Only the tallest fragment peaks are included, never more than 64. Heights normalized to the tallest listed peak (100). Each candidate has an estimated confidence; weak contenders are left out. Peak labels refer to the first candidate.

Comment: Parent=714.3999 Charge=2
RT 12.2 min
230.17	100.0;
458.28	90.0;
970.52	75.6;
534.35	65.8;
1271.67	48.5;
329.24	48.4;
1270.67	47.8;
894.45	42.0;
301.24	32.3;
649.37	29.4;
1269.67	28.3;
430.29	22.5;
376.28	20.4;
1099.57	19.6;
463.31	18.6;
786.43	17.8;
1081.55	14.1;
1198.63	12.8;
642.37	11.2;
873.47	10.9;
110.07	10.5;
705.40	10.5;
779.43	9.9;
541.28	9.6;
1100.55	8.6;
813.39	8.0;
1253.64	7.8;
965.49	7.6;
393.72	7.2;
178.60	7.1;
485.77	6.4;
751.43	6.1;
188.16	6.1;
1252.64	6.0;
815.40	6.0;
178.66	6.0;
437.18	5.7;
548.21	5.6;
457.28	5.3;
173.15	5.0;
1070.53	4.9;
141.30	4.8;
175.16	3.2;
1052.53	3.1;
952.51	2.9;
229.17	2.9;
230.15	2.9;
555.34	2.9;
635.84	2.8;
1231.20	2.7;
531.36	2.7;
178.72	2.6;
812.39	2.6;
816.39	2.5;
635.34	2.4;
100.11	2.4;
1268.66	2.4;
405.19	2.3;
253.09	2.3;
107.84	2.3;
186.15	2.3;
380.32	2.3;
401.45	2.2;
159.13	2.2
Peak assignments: 376.28 is y1, 463.31 is y2, 534.35 is y3, 649.37 is y4, 786.43 is y5, 393.72 is y5^2, 873.47 is y6, 970.52 is y7, 485.77 is y7^2, 1099.57 is y8, 329.24 is b1, 458.28 is b2, 555.34 is b3, 642.37 is b4, 779.43 is b5, 894.45 is b6, 965.49 is b7, 1052.53 is b8, 952.51 is y7-18, 1081.55 is y8-18, 541.28 is y8-18^2, 301.24 is a1, 430.29 is a2, 751.43 is a5, 705.40 is parent-18^2, 253.09 is int(HD), 437.18 is int(PSHD), 110.07 is immonium H, 230.17 is cleaved tag
First choice: [TMT6plex]-VEPSHDASK[TMT6plex] - secure, 99%
PTMs: a TMT 6/10/11-plex tag on the N-terminus and a TMT 6/10/11-plex tag on K9 | Calculated monoisotopic mass: 1426.7822 Da | Explained intensity: 73% | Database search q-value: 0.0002 | Source protein: Filamin-A (FLNA, P21333) | Position in protein: 866-874 | Organism: Homo sapiens | Precursor neutral mass: 1426.785 Da | Order not fixed by the main ion series: none

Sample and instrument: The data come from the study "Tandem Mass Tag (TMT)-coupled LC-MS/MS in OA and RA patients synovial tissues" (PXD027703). The sample comes from Homo sapiens. The sample: run type: fraction series; material: synovial tissue; mixed groups: rheumatoid arthritis pools and osteoarthritis pools; extract: high pH reversed-phase peptide fraction. Cleaved with trypsin. Instrument: Q Exactive, HCD.